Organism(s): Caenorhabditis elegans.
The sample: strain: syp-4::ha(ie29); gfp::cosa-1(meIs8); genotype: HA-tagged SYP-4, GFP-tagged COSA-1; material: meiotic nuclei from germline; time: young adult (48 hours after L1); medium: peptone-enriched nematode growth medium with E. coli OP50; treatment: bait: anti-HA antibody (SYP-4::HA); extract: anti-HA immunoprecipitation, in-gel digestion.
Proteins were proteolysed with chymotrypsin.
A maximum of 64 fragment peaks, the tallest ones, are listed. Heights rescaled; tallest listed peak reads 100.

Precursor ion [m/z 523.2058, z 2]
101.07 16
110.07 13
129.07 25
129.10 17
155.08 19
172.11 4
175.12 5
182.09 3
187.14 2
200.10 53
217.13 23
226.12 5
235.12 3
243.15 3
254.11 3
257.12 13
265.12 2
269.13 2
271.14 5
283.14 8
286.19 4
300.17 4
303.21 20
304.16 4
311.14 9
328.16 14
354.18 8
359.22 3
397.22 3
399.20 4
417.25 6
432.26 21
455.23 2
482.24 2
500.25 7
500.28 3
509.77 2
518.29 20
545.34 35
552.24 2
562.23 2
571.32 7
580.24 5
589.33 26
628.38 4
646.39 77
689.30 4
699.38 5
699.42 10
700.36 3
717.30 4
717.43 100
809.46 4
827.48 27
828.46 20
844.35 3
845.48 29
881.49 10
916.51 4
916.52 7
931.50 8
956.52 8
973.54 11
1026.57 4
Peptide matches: {"HPEDTHM[Oxidation]Y": "80%"}
Measured neutral mass: 1044.397 Da
Assigned peaks: 110.07 = Imm-H, 235.12 = b2, 265.12 = y2-64, 552.24 = a5, 562.23 = b5-18, 580.24 = b5, 689.30 = a6, 717.30 = b6, 844.35 = y7-64